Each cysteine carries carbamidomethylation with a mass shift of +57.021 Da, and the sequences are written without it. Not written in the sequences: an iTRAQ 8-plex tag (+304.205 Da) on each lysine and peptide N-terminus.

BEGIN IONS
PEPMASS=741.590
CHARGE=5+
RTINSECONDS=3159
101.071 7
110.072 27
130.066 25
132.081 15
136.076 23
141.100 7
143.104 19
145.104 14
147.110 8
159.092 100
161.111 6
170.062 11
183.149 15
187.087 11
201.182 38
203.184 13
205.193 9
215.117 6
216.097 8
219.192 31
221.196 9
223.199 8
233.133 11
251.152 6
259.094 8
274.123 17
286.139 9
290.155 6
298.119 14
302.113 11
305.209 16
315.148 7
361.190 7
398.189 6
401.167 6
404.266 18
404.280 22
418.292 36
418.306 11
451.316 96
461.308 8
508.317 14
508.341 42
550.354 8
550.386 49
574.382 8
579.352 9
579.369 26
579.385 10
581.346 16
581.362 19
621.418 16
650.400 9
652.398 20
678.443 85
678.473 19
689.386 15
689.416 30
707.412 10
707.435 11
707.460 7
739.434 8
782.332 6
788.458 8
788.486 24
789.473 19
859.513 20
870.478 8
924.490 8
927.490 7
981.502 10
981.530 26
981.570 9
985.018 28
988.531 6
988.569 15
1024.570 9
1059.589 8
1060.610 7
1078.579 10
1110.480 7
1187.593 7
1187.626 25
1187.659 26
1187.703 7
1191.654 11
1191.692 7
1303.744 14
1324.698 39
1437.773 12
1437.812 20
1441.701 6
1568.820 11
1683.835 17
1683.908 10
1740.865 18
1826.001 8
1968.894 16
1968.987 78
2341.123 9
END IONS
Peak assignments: {"y1": 451.316, "y2": 508.341, "y3": 579.369, "y5": 707.435, "y8": 1024.570, "b1": 418.292, "b2": 581.362, "b3": 652.398, "b4": 739.434, "b7": 981.530, "b8": 1078.579, "b9": 1191.654, "y13-H2O": 1568.820, "int IDG": 286.139, "immonium Q": 101.071, "immonium Y": 136.076}
Sequences that fit:
  LYASQGGPIILSQIENEYGNIDGPYGAAGK (confidence 0.90)
Modifications: only the fixed ones
Elemental formula: C152[13C]14H259N41[15N]2O52
Theoretical neutral mass: 3702.9355 Da
Explained intensity: 21%
Bond coverage: 12 of 29
Observed mass: 3702.914 Da
Apparently also in the isolation window: VGLDVAEAQHLMDGLDWQGAVK, 4+, precursor 740.90. Ions: y2 550.386, b3 574.382, y3 621.418, y4 678.443, b4 689.416, b5 788.486, b6 859.513, b9 1187.659, b16 1968.987

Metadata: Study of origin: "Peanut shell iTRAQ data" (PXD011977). The sample under study is from Arachis hypogaea. Sample details: run type: fraction series; material: shell; extract: high-pH reversed-phase peptide fraction; itraq channels: mixed treatment conditions. Digestion protease: trypsin. Acquired on TripleTOF 5600.